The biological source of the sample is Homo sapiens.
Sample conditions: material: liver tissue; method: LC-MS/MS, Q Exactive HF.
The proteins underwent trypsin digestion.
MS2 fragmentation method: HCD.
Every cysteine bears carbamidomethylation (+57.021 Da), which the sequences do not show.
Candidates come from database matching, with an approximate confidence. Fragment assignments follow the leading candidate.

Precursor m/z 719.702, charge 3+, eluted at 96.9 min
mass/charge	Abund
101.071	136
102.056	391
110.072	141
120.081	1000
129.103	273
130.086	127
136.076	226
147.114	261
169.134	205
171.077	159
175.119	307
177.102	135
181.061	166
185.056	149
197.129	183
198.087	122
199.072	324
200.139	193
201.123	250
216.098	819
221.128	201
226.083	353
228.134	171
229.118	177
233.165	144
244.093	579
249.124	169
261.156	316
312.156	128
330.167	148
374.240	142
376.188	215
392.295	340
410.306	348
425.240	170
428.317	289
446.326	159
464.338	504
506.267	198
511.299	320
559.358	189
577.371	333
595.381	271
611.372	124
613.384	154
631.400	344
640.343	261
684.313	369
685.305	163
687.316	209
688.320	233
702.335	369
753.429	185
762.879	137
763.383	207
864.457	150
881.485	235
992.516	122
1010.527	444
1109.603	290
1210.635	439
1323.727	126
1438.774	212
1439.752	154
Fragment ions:
y1 +K	147.114
y2 +N	261.156
y3 +L	374.240
y4 +H	511.299
y5 +E	640.343
y6 +I	753.429
y7 +Q	881.485
y8 +Q[+0.9840]	1010.527
y9 +V	1109.603
y10 +T	1210.635
y11 +L	1323.727
b2 +NE	244.093
y1-H2O	129.103
y1-NH3	130.086
y7-NH3	864.457
y8-H2O	992.516
b2-H2O	226.083
a2	216.098
int LN-CO	200.139
int TV	201.123
int TF-CO	221.128
int LN	228.134
int LD	229.118
int TF	249.124
int DLT-H2O	312.156
int DLT	330.167
int FLD	376.188
imm(Q)	101.071
imm(E)	102.056
imm(H)	110.072
imm(F)	120.081
Possible sequences:
1. NENTFLDLTVQ[+0.9840]QIEHLNK, 98%
Share of listed intensity explained: 54%
Bond coverage: 12 of 17
Protein match: UTP--glucose-1-phosphate uridylyltransferase (UGP2, Q16851)
Organism: Homo sapiens
Neutral mass: 2156.084 Da
Order not fixed by the main ion series: N1-E2, N3-D7